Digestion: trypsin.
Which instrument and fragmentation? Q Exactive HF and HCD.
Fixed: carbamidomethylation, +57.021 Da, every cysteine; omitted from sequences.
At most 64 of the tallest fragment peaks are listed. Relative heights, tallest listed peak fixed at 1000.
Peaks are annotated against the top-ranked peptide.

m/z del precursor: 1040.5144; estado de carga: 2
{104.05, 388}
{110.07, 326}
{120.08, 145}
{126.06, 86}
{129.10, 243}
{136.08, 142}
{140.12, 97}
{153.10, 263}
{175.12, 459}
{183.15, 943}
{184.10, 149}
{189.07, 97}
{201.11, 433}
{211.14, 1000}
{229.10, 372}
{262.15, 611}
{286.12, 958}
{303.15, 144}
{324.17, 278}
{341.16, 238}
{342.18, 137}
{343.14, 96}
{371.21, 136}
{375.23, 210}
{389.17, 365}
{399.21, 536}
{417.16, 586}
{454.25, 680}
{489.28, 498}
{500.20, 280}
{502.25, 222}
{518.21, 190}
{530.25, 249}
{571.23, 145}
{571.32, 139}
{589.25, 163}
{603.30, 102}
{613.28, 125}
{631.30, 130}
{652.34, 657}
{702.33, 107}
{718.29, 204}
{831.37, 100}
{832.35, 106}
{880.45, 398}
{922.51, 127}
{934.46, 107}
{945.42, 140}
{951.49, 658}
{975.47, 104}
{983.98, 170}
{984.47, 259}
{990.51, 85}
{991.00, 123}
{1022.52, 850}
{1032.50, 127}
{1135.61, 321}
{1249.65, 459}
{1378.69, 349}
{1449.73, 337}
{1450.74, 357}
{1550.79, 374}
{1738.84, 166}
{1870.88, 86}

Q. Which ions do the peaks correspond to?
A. {"175.12": "y1", "262.15": "y2", "375.23": "y3", "489.28": "y4", "652.34": "y5", "880.45": "y6", "951.49": "y7", "1022.52": "y8", "1135.61": "y9", "1249.65": "y10", "1378.69": "y11", "1449.73": "y12", "1550.79": "y13", "1738.84": "y15", "983.98": "y17++", "211.14": "b2", "342.18": "b3", "399.21": "b4", "530.25": "b5", "631.30": "b6", "702.33": "b7", "831.37": "b8", "945.42": "b9", "934.46": "y7-NH3", "324.17": "b3-H2O", "613.28": "b6-H2O", "183.15": "a2", "371.21": "a4", "502.25": "a5", "603.30": "a6", "189.07": "int(MG)", "201.11": "int(PM-CO)", "229.10": "int(PM)", "286.12": "int(PMG)", "417.16": "int(PMGM)", "518.21": "int(PMGMT)", "589.25": "int(PMGMTA)", "104.05": "immonium M", "136.08": "immonium Y", "984.47": "y17++ isotope", "1450.74": "y12 isotope"}

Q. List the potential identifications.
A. LPMGMTAENLAAK[Succinyl]YNISR - 0.99

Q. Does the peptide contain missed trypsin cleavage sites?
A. Count: 0.

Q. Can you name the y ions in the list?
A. y1, y2, y3, y4, y5, y6, y7, y8, y9, y10, y11, y12, y13, y15 and y17.